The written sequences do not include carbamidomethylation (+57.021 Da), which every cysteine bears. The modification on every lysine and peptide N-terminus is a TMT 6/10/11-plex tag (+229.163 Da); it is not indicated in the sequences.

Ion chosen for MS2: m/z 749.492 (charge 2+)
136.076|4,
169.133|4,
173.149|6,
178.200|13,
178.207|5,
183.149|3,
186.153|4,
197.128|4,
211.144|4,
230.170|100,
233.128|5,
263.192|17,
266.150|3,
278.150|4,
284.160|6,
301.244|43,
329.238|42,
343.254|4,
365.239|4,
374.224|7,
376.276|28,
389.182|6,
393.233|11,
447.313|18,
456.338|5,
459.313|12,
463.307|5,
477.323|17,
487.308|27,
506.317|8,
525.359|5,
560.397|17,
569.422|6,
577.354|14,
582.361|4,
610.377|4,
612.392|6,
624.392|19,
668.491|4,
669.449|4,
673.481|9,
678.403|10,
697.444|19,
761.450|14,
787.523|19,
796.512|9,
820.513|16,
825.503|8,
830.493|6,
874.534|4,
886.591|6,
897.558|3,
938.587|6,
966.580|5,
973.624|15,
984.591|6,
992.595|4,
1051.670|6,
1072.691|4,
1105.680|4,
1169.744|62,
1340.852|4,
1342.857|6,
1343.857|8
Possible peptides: {"VPVSVNLLAK": 0.99}
Formula: C64[13C]8H126N14[15N]2O17
Monoisotopic mass: 1496.9696 Da
Share of listed intensity explained: 55%
Bond coverage: 9 of 9
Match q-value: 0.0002
Species: Mus musculus
Precursor neutral mass: 1496.969 Da
Fragment annotation: 230.170 intact tag, 1169.744 y9, 301.244 a1, 329.238 b1, 376.276 y1, 787.523 y5, 447.313 y2, 560.397 y3, 973.624 y7, 673.481 y4, 825.503 b6, 612.392 b4, 938.587 b7, 886.591 y6, 1051.670 b8, 284.160 PVS internal, 525.359 b3, 169.133 PV-CO internal, 197.128 PV internal, 1105.680 b9-NH3, 1072.691 y8, 266.150 PVS-H2O internal

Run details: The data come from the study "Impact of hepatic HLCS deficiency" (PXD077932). The sample under study is from Mus musculus. Enzymatic digestion was performed using trypsin. Recorded with HCD fragmentation (instrument: Orbitrap Fusion Lumos).